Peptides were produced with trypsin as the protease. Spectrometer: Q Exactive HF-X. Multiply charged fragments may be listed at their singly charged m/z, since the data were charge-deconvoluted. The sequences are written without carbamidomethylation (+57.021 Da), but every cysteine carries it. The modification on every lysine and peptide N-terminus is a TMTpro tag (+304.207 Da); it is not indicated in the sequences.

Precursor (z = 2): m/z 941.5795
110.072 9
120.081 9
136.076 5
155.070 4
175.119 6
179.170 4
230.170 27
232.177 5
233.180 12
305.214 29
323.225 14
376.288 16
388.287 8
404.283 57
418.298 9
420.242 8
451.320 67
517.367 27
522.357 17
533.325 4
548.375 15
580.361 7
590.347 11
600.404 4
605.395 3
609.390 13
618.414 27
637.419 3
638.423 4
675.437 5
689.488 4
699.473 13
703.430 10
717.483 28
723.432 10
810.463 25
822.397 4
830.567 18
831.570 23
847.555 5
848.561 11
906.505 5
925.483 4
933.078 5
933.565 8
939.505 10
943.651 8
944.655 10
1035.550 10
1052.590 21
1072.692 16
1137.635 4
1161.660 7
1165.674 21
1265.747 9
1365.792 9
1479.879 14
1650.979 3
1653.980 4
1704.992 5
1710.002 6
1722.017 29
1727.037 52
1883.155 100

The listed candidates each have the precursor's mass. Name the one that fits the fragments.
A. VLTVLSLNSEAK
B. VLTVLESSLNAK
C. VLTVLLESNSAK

Chosen: C (VLTVLLESNSAK). Matching b and y ions: 10 for A, 10 for B and 16 for C.

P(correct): 99%
Explained peaks: whole tag (305.21), a(1) (376.29), b(1) (404.28), y(1) (451.32), b(2) (517.37), y(2) (522.36), b(3)-H2O (600.40), y(3) (609.39), b(3) (618.41), a(4) (689.49), b(4)-H2O (699.47), b(4) (717.48), y(4) (723.43), y(5) (810.46), b(5) (830.57), y(6) (939.51), b(6) (943.65), y(7) (1052.59), b(7) (1072.69), y(8) (1165.67), y(10) (1365.79)